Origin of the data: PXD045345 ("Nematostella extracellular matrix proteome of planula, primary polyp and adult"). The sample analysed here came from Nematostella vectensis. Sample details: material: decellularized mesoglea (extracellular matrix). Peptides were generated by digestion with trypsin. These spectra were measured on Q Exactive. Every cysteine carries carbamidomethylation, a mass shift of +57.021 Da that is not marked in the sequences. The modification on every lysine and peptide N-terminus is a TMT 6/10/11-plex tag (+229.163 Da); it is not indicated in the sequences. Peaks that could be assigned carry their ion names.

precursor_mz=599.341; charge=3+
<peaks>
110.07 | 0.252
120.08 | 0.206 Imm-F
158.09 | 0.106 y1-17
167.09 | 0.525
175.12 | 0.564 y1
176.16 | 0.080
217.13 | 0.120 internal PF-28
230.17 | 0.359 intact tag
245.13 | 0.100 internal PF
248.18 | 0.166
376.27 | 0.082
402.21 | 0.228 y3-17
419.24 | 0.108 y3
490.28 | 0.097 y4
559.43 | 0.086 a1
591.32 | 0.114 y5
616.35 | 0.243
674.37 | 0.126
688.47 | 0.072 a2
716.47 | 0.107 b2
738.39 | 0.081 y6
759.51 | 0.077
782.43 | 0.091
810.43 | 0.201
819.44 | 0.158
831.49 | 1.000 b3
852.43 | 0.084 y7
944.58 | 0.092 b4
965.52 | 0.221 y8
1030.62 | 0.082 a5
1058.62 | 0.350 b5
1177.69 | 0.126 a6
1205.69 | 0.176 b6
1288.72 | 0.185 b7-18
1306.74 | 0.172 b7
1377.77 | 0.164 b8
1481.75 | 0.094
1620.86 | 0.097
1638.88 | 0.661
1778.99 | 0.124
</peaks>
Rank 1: KEDLNFTAPFR (confidence 0.99)
Backbone bonds with an ion: 8 of 10 | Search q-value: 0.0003 | Source protein: type I protein arginine methyltransferase (NEMVEDRAFT_v1g179399, A7RLI7) | Residues: 271-281 | Precursor neutral mass: 1795.001 Da